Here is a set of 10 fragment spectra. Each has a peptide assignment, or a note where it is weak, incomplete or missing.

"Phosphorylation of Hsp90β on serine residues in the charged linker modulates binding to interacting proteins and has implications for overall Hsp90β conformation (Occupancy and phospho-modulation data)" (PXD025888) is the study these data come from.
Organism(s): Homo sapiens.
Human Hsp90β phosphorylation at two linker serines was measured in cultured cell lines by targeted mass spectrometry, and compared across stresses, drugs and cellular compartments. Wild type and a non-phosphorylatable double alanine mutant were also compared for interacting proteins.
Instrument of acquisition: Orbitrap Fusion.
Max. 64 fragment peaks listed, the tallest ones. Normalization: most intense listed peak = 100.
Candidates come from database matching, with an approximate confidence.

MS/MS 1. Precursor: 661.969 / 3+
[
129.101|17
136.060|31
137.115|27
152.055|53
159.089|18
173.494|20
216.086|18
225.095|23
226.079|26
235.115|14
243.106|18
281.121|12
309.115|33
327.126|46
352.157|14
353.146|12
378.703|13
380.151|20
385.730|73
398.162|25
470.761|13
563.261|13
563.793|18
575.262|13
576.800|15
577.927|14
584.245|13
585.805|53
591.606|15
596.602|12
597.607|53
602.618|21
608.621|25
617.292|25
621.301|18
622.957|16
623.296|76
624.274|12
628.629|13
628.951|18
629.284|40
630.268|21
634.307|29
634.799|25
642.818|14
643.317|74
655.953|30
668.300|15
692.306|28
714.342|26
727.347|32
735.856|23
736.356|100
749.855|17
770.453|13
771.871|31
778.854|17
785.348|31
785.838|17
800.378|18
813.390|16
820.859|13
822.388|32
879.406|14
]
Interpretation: QNTAWDTETS(+79.97)PR(+10.01)GER(+10.01)K(+8.01) (confidence 95%)
Modifications: phosphorylation on S10, a heavy SILAC label on R12, a heavy SILAC label on R15 and a heavy SILAC label on K16; Formula: C59[13C]18H123N16[15N]10O32P; Monoisotopic mass: 1982.8842 Da; Taxon: Homo sapiens
Annotated peaks:
[
129.101|17 unknown
136.060|31 unknown
137.115|27 y(1)-18
152.055|53 unknown
159.089|18 immonium W
173.494|20 unknown
216.086|18 unknown
225.095|23 b(2)-18
226.079|26 b(2)-17
235.115|14 unknown
243.106|18 b(2)
281.121|12 unknown
309.115|33 unknown
327.126|46 b(3)-17
352.157|14 unknown
353.146|12 unknown
378.703|13 unknown
380.151|20 unknown
385.730|73 y(6)^2
398.162|25 b(4)-17
470.761|13 y(8)-98^2
563.261|13 unknown
563.793|18 unknown
575.262|13 y(9)-18^2
576.800|15 unknown
577.927|14 unknown
584.245|13 b(5)-17
585.805|53 y(10)-98^2
591.606|15 unknown
596.602|12 unknown
597.607|53 unknown
602.618|21 unknown
608.621|25 unknown
617.292|25 unknown
621.301|18 unknown
622.957|16 unknown
623.296|76 unknown
624.274|12 unknown
628.629|13 unknown
628.951|18 unknown
629.284|40 unknown
630.268|21 unknown
634.307|29 unknown
634.799|25 y(10)^2
642.818|14 unknown
643.317|74 y(11)-98^2
655.953|30 prec-18^3
668.300|15 unknown
692.306|28 y(11)^2
714.342|26 unknown
727.347|32 unknown
735.856|23 unknown
736.356|100 y(12)-98^2
749.855|17 unknown
770.453|13 y(6)
771.871|31 y(13)-98^2
778.854|17 unknown
785.348|31 y(12)^2
785.838|17 y(12)^2 iso1
800.378|18 unknown
813.390|16 unknown
820.859|13 y(13)^2
822.388|32 unknown
879.406|14 unknown
]

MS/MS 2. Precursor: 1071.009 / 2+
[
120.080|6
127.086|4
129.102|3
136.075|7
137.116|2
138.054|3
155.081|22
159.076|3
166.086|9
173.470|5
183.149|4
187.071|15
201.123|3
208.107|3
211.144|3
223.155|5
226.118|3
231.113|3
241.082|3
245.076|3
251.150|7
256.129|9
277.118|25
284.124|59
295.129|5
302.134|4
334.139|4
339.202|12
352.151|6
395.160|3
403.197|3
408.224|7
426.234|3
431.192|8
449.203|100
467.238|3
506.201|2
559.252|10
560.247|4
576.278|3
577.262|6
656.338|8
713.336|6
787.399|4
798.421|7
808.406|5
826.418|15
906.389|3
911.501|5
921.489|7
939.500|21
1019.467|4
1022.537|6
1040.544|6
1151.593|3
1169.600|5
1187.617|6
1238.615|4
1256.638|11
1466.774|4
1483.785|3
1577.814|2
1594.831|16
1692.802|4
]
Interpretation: HISFGGNLITFS(+79.97)PLQPGEF (confidence 99%)
Modifications: phosphorylation on S12; Formula: C97H142N23O30P; Monoisotopic mass: 2140.0031 Da; Taxon: Homo sapiens
Annotated peaks:
[
120.080|6 immonium F
127.086|4 PG-28 internal
129.102|3 unknown
136.075|7 unknown
137.116|2 unknown
138.054|3 unknown
155.081|22 PG internal
159.076|3 GE-28 internal
166.086|9 y(1)
173.470|5 unknown
183.149|4 PL-28 internal
187.071|15 GE internal
201.123|3 IS internal
208.107|3 unknown
211.144|3 PL internal
223.155|5 a(2)
226.118|3 QP internal
231.113|3 unknown
241.082|3 unknown
245.076|3 unknown
251.150|7 b(2)
256.129|9 unknown
277.118|25 y(2)-18
284.124|59 PGE internal
295.129|5 y(2)
302.134|4 unknown
334.139|4 y(3)-18
339.202|12 PLQ internal
352.151|6 y(3)
395.160|3 unknown
403.197|3 unknown
408.224|7 unknown
426.234|3 unknown
431.192|8 y(4)-18
449.203|100 y(4)
467.238|3 b(4)-18
506.201|2 S(+79.97)PLQ internal
559.252|10 y(5)-18
560.247|4 y(5)-18 iso1
576.278|3 unknown
577.262|6 y(5)
656.338|8 unknown
713.336|6 b(7)
787.399|4 y(7)
798.421|7 a(8)
808.406|5 b(8)-18
826.418|15 b(8)
906.389|3 unknown
911.501|5 a(9)
921.489|7 b(9)-18
939.500|21 b(9)
1019.467|4 unknown
1022.537|6 b(10)-18
1040.544|6 b(10)
1151.593|3 unknown
1169.600|5 b(11)-18
1187.617|6 b(11)
1238.615|4 unknown
1256.638|11 b(12)-98
1466.774|4 b(14)-98
1483.785|3 unknown
1577.814|2 unknown
1594.831|16 b(15)-98
1692.802|4 b(15)
]

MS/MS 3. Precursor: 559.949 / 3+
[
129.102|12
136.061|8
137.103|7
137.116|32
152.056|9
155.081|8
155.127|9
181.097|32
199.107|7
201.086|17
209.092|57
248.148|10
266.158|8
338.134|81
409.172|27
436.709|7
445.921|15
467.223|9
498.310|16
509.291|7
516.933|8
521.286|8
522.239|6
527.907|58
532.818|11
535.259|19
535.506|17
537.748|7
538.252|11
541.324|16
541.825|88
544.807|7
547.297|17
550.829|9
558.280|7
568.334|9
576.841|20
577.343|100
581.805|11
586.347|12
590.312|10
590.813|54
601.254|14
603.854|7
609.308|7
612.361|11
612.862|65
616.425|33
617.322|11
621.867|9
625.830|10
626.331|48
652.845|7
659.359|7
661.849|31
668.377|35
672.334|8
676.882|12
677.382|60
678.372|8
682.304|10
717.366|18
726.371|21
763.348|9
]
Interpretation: EPEAASSR(+10.01)GS(+79.97)PVR(+10.01)VK(+8.01) (confidence 70%); else EPEAASS(+79.97)R(+10.01)GSPVR(+10.01)VK(+8.01) (confidence 25%)
Taxon: Homo sapiens
Annotated peaks (first sequence):
[
129.102|12 unknown
136.061|8 unknown
137.103|7 unknown
137.116|32 y(1)-18
152.056|9 unknown
155.081|8 unknown
155.127|9 y(1)
181.097|32 unknown
199.107|7 a(2)
201.086|17 EA internal
209.092|57 b(2)-18
248.148|10 unknown
266.158|8 unknown
338.134|81 b(3)-18
409.172|27 b(4)-18
436.709|7 unknown
445.921|15 unknown
467.223|9 unknown
498.310|16 y(9)-98^2
509.291|7 unknown
516.933|8 y(14)^3
521.286|8 unknown
522.239|6 unknown
527.907|58 unknown
532.818|11 unknown
535.259|19 unknown
535.506|17 unknown
537.748|7 unknown
538.252|11 unknown
541.324|16 unknown
541.825|88 y(10)-98^2
544.807|7 unknown
547.297|17 y(9)^2
550.829|9 unknown
558.280|7 unknown
568.334|9 unknown
576.841|20 unknown
577.343|100 y(11)-98^2
581.805|11 y(10)-18^2
586.347|12 unknown
590.312|10 unknown
590.813|54 y(10)^2
601.254|14 unknown
603.854|7 unknown
609.308|7 unknown
612.361|11 unknown
612.862|65 y(12)-98^2
616.425|33 y(5)
617.322|11 y(11)-18^2
621.867|9 unknown
625.830|10 unknown
626.331|48 y(11)^2
652.845|7 y(12)-18^2
659.359|7 unknown
661.849|31 y(12)^2
668.377|35 unknown
672.334|8 unknown
676.882|12 unknown
677.382|60 y(13)-98^2
678.372|8 unknown
682.304|10 unknown
717.366|18 y(13)-18^2
726.371|21 y(13)^2
763.348|9 unknown
]

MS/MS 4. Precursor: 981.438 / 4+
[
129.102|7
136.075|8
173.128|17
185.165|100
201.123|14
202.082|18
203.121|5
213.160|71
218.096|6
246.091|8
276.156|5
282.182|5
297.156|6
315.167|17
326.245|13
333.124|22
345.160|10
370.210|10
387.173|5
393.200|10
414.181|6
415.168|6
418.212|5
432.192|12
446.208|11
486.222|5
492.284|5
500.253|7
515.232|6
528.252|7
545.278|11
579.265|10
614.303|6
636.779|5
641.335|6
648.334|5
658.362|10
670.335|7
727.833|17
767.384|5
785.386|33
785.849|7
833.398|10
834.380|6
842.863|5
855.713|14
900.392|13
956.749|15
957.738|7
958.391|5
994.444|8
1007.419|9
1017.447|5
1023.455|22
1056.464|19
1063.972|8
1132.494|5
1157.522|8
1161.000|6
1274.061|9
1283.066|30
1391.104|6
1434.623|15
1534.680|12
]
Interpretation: VILSNMVSISSEPFGHLVDDDDIS(+79.97)DQEDHRSEEK (confidence 99%)
Modifications: phosphorylation on S24; Formula: C161H253N44O66PS; Monoisotopic mass: 3921.7252 Da; Taxon: Homo sapiens
Annotated peaks:
[
129.102|7 y(1)-18
136.075|8 unknown
173.128|17 LS-28 internal
185.165|100 a(2)
201.123|14 LS internal
202.082|18 SN internal
203.121|5 unknown
213.160|71 b(2)
218.096|6 NM-28 internal
246.091|8 NM internal
276.156|5 y(2)
282.182|5 unknown
297.156|6 LSN-18 internal
315.167|17 LSN internal
326.245|13 b(3)
333.124|22 SNM internal
345.160|10 NMV internal
370.210|10 unknown
387.173|5 unknown
393.200|10 y(6)^2
414.181|6 unknown
415.168|6 unknown
418.212|5 unknown
432.192|12 SNMV internal
446.208|11 LSNM internal
486.222|5 unknown
492.284|5 unknown
500.253|7 unknown
515.232|6 y(8)^2
528.252|7 unknown
545.278|11 unknown
579.265|10 y(9)^2
614.303|6 unknown
636.779|5 y(10)^2
641.335|6 b(6)-17
648.334|5 y(5)
658.362|10 b(6)
670.335|7 unknown
727.833|17 y(12)-98^2
767.384|5 y(6)-18
785.386|33 y(6)
785.849|7 unknown
833.398|10 unknown
834.380|6 unknown
842.863|5 y(14)-98^2
855.713|14 unknown
900.392|13 unknown
956.749|15 unknown
957.738|7 unknown
958.391|5 unknown
994.444|8 unknown
1007.419|9 y(17)-98^2
1017.447|5 unknown
1023.455|22 unknown
1056.464|19 unknown
1063.972|8 y(18)-98^2
1132.494|5 y(19)-98^2
1157.522|8 y(9)
1161.000|6 y(20)-98^2
1274.061|9 unknown
1283.066|30 y(22)-98^2
1391.104|6 y(24)-98^2
1434.623|15 y(25)-98^2
1534.680|12 y(27)-98^2
]

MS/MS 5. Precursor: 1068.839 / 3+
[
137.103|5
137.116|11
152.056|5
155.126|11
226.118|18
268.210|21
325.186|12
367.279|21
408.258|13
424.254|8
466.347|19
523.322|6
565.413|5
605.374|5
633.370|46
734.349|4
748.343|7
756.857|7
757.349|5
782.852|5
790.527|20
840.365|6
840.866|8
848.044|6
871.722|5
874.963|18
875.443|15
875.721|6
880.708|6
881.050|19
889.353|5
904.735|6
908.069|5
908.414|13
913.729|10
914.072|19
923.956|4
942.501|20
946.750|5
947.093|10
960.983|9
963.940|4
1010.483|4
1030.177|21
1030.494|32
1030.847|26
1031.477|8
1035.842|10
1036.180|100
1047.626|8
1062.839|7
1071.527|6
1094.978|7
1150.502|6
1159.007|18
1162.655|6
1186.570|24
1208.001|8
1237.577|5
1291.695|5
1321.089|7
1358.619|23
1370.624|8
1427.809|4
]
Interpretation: R(+10.01)IQPQPPDEDGDHS(+79.97)DK(+8.01)EDEQPQVVVLK(+8.01) (confidence 99%)
Modifications: a heavy SILAC label on R1, phosphorylation on S14, a heavy SILAC label on K16 and a heavy SILAC label on K27; Formula: C113[13C]18H209N30[15N]8O52P; Monoisotopic mass: 3203.4982 Da; Taxon: Homo sapiens
Annotated peaks:
[
137.103|5 unknown
137.116|11 y(1)-18
152.056|5 unknown
155.126|11 y(1)
226.118|18 QP internal
268.210|21 y(2)
325.186|12 PQV internal
367.279|21 y(3)
408.258|13 b(3)
424.254|8 PQVV internal
466.347|19 y(4)
523.322|6 PQVVV internal
565.413|5 y(5)
605.374|5 a(5)
633.370|46 b(5)
734.349|4 unknown
748.343|7 b(13)^2
756.857|7 unknown
757.349|5 unknown
782.852|5 b(14)-98^2
790.527|20 y(7)
840.365|6 b(15)-98^2
840.866|8 b(15)-98^2 iso1
848.044|6 unknown
871.722|5 unknown
874.963|18 y(15)-98^2
875.443|15 unknown
875.721|6 unknown
880.708|6 unknown
881.050|19 unknown
889.353|5 b(15)^2
904.735|6 unknown
908.069|5 unknown
908.414|13 b(16)-98^2
913.729|10 unknown
914.072|19 unknown
923.956|4 y(15)^2
942.501|20 b(8)
946.750|5 unknown
947.093|10 unknown
960.983|9 y(17)-98^2
963.940|4 unknown
1010.483|4 unknown
1030.177|21 unknown
1030.494|32 unknown
1030.847|26 unknown
1031.477|8 unknown
1035.842|10 unknown
1036.180|100 prec-98^3
1047.626|8 y(9)
1062.839|7 prec-18^3
1071.527|6 unknown
1094.978|7 b(19)-98^2
1150.502|6 unknown
1159.007|18 b(20)-98^2
1162.655|6 y(10)
1186.570|24 b(10)
1208.001|8 b(20)^2
1237.577|5 y(22)-98^2
1291.695|5 y(11)
1321.089|7 b(23)-98^2
1358.619|23 b(12)
1370.624|8 b(24)-98^2
1427.809|4 y(12)
]

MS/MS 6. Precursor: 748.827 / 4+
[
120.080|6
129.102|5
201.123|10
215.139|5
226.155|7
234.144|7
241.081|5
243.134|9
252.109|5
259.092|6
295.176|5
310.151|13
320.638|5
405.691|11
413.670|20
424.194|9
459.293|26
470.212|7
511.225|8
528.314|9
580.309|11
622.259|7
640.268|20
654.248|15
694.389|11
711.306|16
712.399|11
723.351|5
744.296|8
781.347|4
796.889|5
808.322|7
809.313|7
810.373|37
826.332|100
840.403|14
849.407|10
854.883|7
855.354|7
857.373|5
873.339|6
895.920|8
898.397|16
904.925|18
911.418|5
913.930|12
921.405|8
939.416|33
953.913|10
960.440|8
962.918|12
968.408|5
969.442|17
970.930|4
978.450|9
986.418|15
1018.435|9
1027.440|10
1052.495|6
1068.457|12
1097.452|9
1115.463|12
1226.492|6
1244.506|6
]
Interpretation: TAHNSEADLEESFNEHELEPSS(+79.97)PKSK (confidence 95%)
Modifications: phosphorylation on S22; Formula: C122H187N34O52P; Monoisotopic mass: 2991.2771 Da; Taxon: Homo sapiens
Annotated peaks:
[
120.080|6 immonium F
129.102|5 y(1)-18
201.123|10 unknown
215.139|5 LE-28 internal
226.155|7 PK internal
234.144|7 y(2)
241.081|5 EE-18 internal
243.134|9 LE internal
252.109|5 HN internal
259.092|6 EE internal
295.176|5 unknown
310.151|13 b(3)
320.638|5 b(6)^2
405.691|11 y(7)^2
413.670|20 b(8)^2
424.194|9 b(4)
459.293|26 y(4)
470.212|7 b(9)^2
511.225|8 b(5)
528.314|9 y(5)-98
580.309|11 unknown
622.259|7 b(6)-18
640.268|20 b(6)
654.248|15 unknown
694.389|11 unknown
711.306|16 b(7)
712.399|11 y(7)-98
723.351|5 unknown
744.296|8 unknown
781.347|4 y(13)^2
796.889|5 unknown
808.322|7 b(8)-18
809.313|7 b(8)-17
810.373|37 y(7)
826.332|100 b(8)
840.403|14 unknown
849.407|10 y(15)-98^2
854.883|7 y(14)^2
855.354|7 unknown
857.373|5 unknown
873.339|6 unknown
895.920|8 unknown
898.397|16 y(15)^2
904.925|18 unknown
911.418|5 a(9)
913.930|12 y(16)-98^2
921.405|8 b(9)-18
939.416|33 b(9)
953.913|10 y(16)-18^2
960.440|8 unknown
962.918|12 y(16)^2
968.408|5 unknown
969.442|17 unknown
970.930|4 unknown
978.450|9 y(17)-98^2
986.418|15 unknown
1018.435|9 b(18)-18^2
1027.440|10 b(18)^2
1052.495|6 y(9)
1068.457|12 b(10)
1097.452|9 unknown
1115.463|12 unknown
1226.492|6 unknown
1244.506|6 unknown
]

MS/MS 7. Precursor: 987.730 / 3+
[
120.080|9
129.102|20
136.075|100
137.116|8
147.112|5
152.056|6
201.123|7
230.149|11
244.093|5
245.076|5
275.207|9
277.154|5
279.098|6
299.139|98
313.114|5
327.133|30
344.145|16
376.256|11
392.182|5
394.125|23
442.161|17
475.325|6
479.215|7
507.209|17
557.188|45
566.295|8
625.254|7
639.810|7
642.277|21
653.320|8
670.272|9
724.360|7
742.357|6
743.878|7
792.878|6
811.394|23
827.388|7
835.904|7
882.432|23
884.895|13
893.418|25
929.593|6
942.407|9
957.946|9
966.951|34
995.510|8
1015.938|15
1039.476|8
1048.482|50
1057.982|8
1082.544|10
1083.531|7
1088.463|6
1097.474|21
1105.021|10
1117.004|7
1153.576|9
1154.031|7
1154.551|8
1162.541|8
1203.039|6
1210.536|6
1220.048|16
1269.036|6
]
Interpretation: YYDDIYFDS(+79.97)DS(+79.97)EDEDRAVQVTKK (confidence 99%)
Modifications: phosphorylation on S9 and phosphorylation on S11; Formula: C122H179N29O53P2; Monoisotopic mass: 2960.1678 Da; Taxon: Homo sapiens
Annotated peaks:
[
120.080|9 immonium F
129.102|20 y(1)-18
136.075|100 immonium Y
137.116|8 unknown
147.112|5 y(1)
152.056|6 unknown
201.123|7 VT internal
230.149|11 TK internal
244.093|5 unknown
245.076|5 ED internal
275.207|9 y(2)
277.154|5 IY internal
279.098|6 YD internal
299.139|98 a(2)
313.114|5 unknown
327.133|30 b(2)
344.145|16 DDI internal
376.256|11 y(3)
392.182|5 DIY internal
394.125|23 YDD internal
442.161|17 b(3)
475.325|6 y(4)
479.215|7 unknown
507.209|17 YDDI internal
557.188|45 b(4)
566.295|8 unknown
625.254|7 unknown
639.810|7 unknown
642.277|21 a(5)
653.320|8 unknown
670.272|9 b(5)
724.360|7 unknown
742.357|6 unknown
743.878|7 y(13)-98^2
792.878|6 y(13)^2
811.394|23 unknown
827.388|7 unknown
835.904|7 unknown
882.432|23 unknown
884.895|13 y(15)-98^2
893.418|25 unknown
929.593|6 y(8)
942.407|9 y(16)-98^2
957.946|9 unknown
966.951|34 unknown
995.510|8 unknown
1015.938|15 y(17)-98^2
1039.476|8 unknown
1048.482|50 unknown
1057.982|8 unknown
1082.544|10 unknown
1083.531|7 unknown
1088.463|6 unknown
1097.474|21 y(18)-98^2
1105.021|10 unknown
1117.004|7 unknown
1153.576|9 unknown
1154.031|7 unknown
1154.551|8 unknown
1162.541|8 unknown
1203.039|6 unknown
1210.536|6 unknown
1220.048|16 unknown
1269.036|6 y(21)-98^2
]

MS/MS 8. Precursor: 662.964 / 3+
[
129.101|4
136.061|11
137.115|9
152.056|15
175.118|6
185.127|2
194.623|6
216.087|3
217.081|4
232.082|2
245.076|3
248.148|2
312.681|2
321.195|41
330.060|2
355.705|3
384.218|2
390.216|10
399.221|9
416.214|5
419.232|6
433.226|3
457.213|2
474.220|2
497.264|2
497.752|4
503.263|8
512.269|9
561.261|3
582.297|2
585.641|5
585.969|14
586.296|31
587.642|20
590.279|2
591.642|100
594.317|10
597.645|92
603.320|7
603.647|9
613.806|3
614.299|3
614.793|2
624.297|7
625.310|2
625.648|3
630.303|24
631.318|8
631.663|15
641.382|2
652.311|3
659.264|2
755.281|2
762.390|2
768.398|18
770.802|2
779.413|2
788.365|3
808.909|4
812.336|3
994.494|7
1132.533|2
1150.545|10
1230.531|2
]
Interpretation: RVTNDIS(+79.97)PESS(+79.97)PGVGRR (confidence 98%)
Modifications: phosphorylation on S7 and phosphorylation on S11; Formula: C74H129N27O33P2; Monoisotopic mass: 1985.8721 Da; Taxon: Homo sapiens
Annotated peaks:
[
129.101|4 unknown
136.061|11 unknown
137.115|9 unknown
152.056|15 unknown
175.118|6 y(1)
185.127|2 unknown
194.623|6 y(3)^2
216.087|3 unknown
217.081|4 unknown
232.082|2 unknown
245.076|3 unknown
248.148|2 unknown
312.681|2 y(6)-17^2
321.195|41 y(6)^2
330.060|2 unknown
355.705|3 y(7)-98^2
384.218|2 unknown
390.216|10 unknown
399.221|9 y(8)-98^2
416.214|5 unknown
419.232|6 unknown
433.226|3 b(8)-98^2
457.213|2 unknown
474.220|2 unknown
497.264|2 unknown
497.752|4 b(9)-98^2
503.263|8 unknown
512.269|9 y(10)-98^2
561.261|3 y(10)^2
582.297|2 unknown
585.641|5 unknown
585.969|14 unknown
586.296|31 b(5)
587.642|20 unknown
590.279|2 unknown
591.642|100 unknown
594.317|10 unknown
597.645|92 unknown
603.320|7 unknown
603.647|9 unknown
613.806|3 unknown
614.299|3 unknown
614.793|2 unknown
624.297|7 unknown
625.310|2 unknown
625.648|3 unknown
630.303|24 prec-98^3
631.318|8 unknown
631.663|15 unknown
641.382|2 y(6)
652.311|3 y(12)-98^2
659.264|2 unknown
755.281|2 unknown
762.390|2 unknown
768.398|18 b(7)-98
770.802|2 unknown
779.413|2 unknown
788.365|3 unknown
808.909|4 unknown
812.336|3 unknown
994.494|7 b(9)-98
1132.533|2 unknown
1150.545|10 unknown
1230.531|2 unknown
]

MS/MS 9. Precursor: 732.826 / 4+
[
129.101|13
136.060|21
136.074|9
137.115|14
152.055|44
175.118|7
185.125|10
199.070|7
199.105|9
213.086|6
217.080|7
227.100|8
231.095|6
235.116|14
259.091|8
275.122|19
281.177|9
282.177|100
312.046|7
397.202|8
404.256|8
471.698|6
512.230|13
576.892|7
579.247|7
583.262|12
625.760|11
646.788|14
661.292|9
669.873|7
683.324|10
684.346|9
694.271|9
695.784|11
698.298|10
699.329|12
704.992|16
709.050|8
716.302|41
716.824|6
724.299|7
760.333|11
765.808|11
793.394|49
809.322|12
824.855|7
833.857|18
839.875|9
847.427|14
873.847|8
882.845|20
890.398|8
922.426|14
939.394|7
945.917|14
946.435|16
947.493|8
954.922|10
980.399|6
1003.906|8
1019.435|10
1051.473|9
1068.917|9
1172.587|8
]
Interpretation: unknown

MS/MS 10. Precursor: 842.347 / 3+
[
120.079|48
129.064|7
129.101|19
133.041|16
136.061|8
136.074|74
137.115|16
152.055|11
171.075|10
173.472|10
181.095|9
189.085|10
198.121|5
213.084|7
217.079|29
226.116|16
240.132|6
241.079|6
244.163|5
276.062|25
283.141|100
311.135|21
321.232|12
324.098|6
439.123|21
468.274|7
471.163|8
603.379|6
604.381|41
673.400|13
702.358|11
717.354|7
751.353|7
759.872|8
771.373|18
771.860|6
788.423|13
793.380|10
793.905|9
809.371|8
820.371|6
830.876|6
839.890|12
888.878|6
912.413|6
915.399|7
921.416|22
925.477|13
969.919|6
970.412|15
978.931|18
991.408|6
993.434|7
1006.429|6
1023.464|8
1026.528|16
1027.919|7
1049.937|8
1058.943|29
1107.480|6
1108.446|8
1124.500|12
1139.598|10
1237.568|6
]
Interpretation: FYC(+57.02)DYC(+57.02)DTYLTHDS(+79.97)PSVR(+10.01)K(+8.01) (confidence 98%)
Modifications: carbamidomethylation on C3, carbamidomethylation on C6, phosphorylation on S14, a heavy SILAC label on R18 and a heavy SILAC label on K19; Formula: C94[13C]12H152N21[15N]6O38PS2; Monoisotopic mass: 2524.0195 Da; Taxon: Homo sapiens
Annotated peaks:
[
120.079|48 immonium F
129.064|7 unknown
129.101|19 unknown
133.041|16 immonium C(cam)
136.061|8 unknown
136.074|74 immonium Y
137.115|16 y(1)-18
152.055|11 unknown
171.075|10 unknown
173.472|10 unknown
181.095|9 unknown
189.085|10 DT-28 internal
198.121|5 unknown
213.084|7 unknown
217.079|29 DT internal
226.116|16 unknown
240.132|6 unknown
241.079|6 unknown
244.163|5 unknown
276.062|25 C(+57.02)D internal
283.141|100 a(2)
311.135|21 b(2)
321.232|12 y(2)
324.098|6 YC(+57.02) internal
439.123|21 YC(+57.02)D internal
468.274|7 unknown
471.163|8 b(3)
603.379|6 unknown
604.381|41 y(5)
673.400|13 y(6)-98
702.358|11 y(12)-98^2
717.354|7 unknown
751.353|7 y(12)^2
759.872|8 y(13)-98^2
771.373|18 y(6)
771.860|6 unknown
788.423|13 y(7)-98
793.380|10 unknown
793.905|9 unknown
809.371|8 unknown
820.371|6 unknown
830.876|6 unknown
839.890|12 y(14)-98^2
888.878|6 y(14)^2
912.413|6 unknown
915.399|7 unknown
921.416|22 y(15)-98^2
925.477|13 y(8)-98
969.919|6 unknown
970.412|15 y(15)^2
978.931|18 y(16)-98^2
991.408|6 unknown
993.434|7 unknown
1006.429|6 y(8)-17
1023.464|8 y(8)
1026.528|16 y(9)-98
1027.919|7 y(16)^2
1049.937|8 unknown
1058.943|29 y(17)-98^2
1107.480|6 y(9)-17
1108.446|8 unknown
1124.500|12 y(9)
1139.598|10 y(10)-98
1237.568|6 unknown
]